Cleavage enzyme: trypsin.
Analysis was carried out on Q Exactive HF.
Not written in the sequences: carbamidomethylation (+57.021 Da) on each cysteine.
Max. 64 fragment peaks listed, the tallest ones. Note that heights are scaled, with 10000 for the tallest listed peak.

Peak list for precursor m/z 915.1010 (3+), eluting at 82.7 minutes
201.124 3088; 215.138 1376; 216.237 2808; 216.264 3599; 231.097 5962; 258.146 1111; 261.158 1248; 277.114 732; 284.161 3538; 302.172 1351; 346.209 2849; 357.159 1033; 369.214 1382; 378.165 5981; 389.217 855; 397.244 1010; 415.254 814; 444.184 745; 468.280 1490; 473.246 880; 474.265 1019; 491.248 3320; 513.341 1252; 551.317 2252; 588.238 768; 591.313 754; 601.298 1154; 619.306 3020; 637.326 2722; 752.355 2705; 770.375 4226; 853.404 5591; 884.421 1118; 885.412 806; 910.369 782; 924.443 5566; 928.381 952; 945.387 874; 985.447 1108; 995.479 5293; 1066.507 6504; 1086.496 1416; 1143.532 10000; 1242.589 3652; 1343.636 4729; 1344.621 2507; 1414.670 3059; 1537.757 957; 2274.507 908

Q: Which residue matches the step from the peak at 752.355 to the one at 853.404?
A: The spacing comes out at 101.049. That corresponds to threonine (T), residue mass 101.048.

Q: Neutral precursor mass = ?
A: With 1.00728 as the proton mass, (m/z − 1.00728) × 3 = 2742.281 Da.

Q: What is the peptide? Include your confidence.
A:
1) TEFLQPMQSGSPSSSLAAATN(deam)YQAQK, very high, 99%

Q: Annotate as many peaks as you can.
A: 346.209 is y3; 474.265 is y4; 637.326 is y5; 752.355 is y6; 853.404 is y7; 924.443 is y8; 995.479 is y9; 1066.507 is y10; 1537.757 is y15; 231.097 is b2; 378.165 is b3; 491.248 is b4; 619.306 is b5; 258.146 is y2-NH3; 601.298 is b5-H2O; 591.313 is a5; 201.124 is int. SL; 261.158 is int. FL; 357.159 is int. QPM; 389.217 is int. FLQ

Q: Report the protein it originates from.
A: ABC transporter, ATP-binding protein (SMU_1431c, Q8DTC1), residues 539 to 564.

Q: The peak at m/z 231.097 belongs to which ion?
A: Assignment for m/z 231.097: b2, i.e. the first 2 residues (TE), charge 1+.

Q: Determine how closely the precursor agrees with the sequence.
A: The error is +0.2 ppm, given a calculated m/z of 915.1008.